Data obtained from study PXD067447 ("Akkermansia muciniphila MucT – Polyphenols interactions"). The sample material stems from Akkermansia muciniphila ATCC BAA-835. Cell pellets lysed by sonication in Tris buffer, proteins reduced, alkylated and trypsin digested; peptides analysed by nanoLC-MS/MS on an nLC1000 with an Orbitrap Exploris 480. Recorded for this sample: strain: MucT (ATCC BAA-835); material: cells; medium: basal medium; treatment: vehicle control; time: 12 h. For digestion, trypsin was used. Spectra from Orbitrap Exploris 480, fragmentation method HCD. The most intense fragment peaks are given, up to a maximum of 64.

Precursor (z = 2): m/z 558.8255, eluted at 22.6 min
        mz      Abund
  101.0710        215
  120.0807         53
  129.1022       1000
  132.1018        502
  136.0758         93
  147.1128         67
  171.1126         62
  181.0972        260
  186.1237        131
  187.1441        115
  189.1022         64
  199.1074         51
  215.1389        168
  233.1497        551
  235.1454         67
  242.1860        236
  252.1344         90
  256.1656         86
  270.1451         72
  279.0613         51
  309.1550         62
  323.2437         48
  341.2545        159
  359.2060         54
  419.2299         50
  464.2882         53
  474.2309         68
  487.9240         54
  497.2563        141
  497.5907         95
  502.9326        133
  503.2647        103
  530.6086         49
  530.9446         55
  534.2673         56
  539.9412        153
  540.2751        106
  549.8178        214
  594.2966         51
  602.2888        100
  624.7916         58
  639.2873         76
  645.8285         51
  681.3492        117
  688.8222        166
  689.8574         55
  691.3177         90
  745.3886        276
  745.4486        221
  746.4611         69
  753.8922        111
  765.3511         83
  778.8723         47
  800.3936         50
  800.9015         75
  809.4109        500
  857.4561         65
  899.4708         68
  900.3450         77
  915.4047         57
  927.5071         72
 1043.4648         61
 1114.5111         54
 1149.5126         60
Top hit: EGGKPAIGFLK (probable, 90%)
PTMs: none
Calculated mass: 1115.6339 Da
Bond coverage: 5 of 10
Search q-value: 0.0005
Annotation:
| m/z | ion |
|---|---|
| 120.0807 | Imm-F |
| 129.1022 | y1-18 |
| 147.1128 | y1 |
| 242.1860 | y2-18 |
| 464.2882 | y4 |
| 540.2751 | b6 |
| 549.8178 | precursor-18^2+ |
| 745.4486 | y7 |
| 857.4561 | b9 |